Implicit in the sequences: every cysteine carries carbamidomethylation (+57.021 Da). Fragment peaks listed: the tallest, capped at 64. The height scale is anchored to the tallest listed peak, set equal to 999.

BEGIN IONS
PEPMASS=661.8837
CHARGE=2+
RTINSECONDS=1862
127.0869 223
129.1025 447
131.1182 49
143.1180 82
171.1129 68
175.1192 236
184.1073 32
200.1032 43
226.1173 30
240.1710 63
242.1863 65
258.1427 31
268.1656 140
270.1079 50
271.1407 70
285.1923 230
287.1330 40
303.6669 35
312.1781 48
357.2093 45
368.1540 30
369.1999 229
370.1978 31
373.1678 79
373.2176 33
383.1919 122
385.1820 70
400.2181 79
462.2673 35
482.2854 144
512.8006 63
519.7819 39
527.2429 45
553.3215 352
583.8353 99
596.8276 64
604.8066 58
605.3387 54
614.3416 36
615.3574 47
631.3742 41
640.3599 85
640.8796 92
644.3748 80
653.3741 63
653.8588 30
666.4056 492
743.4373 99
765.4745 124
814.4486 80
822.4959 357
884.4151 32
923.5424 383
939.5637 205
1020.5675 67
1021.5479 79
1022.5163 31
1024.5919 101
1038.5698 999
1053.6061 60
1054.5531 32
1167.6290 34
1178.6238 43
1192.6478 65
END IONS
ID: IK[+43.0058]DTGVIALGHR, probable, 90%
Molecular formula: C57H99N19O17
Theoretical neutral mass: 1321.7466 Da
Error: +4.7 ppm
Intensity explained: 61%
Measured neutral mass: 1321.753 Da
Stretches of unproven order: none
Matched peaks: internal LG-CO = 143.12; internal LG = 171.11; y1 = 175.12; internal TGV = 258.14; b2-NH3 = 268.17; b2 = 285.19; internal K[+43.0058]D = 287.13; y2 = 312.18; y3 = 369.20; b3-NH3 = 383.19; b3 = 400.22; y4 = 482.29; y5 = 553.32; y11-NH3²⁺ = 596.83; y11²⁺ = 605.34; p-NH3²⁺ = 653.37; y6 = 666.41; y7 = 765.47; y8 = 822.50; y9 = 923.54; y10-H2O = 1020.57; y10-NH3 = 1021.55; y10 = 1038.57; y11-NH3 = 1192.65

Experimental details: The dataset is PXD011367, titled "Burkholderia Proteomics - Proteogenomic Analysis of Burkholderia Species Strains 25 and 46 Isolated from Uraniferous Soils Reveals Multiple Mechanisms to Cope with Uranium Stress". The biological source of the sample is Burkholderia sp. H5.7(2011). The protease used was trypsin. MS used: Q Exactive.